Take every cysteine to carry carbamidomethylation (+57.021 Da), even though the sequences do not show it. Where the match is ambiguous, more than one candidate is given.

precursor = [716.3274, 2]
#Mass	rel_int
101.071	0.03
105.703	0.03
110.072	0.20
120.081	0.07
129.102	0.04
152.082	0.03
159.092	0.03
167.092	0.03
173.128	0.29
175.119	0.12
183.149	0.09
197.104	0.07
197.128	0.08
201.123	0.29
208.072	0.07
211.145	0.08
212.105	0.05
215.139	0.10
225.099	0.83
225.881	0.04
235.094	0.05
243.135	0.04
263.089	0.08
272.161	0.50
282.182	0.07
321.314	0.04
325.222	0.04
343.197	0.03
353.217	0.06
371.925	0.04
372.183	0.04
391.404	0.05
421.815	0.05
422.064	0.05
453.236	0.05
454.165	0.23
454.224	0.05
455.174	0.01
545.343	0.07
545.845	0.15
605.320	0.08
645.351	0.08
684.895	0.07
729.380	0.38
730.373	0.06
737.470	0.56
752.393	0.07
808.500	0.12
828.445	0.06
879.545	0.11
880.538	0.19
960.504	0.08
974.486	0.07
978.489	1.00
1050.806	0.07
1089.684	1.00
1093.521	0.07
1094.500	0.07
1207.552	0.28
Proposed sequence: SHNDPEFWIMR
Assignment confidence: very strong, 99%
Modified residues: none | Molecular formula: C64H90N18O18S | Error: +0.1 ppm | Share of listed intensity explained: 35% | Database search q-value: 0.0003 | From protein: Dynein heavy chain at 16F (Dhc16F, Q9VWZ3) | Residues: 4058-4068 | Observed mass: 1430.640 Da
Fragment ions: 110.07 -> Imm-H | 120.08 -> Imm-F | 159.09 -> Imm-W | 175.12 -> y1 | 197.10 -> a2 | 225.10 -> b2 | 454.17 -> b4 | 605.32 -> y4 | 752.39 -> y5 | 978.49 -> y7 | 1093.52 -> y8 | 1207.55 -> y9

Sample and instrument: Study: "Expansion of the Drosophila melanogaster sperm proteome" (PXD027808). Origin (species): Drosophila melanogaster. The sample: strain: w1118; material: sperm from seminal vesicles; time: 7 days old; medium: cornmeal medium. Digestion of the proteins employed trypsin. MS used: Q Exactive.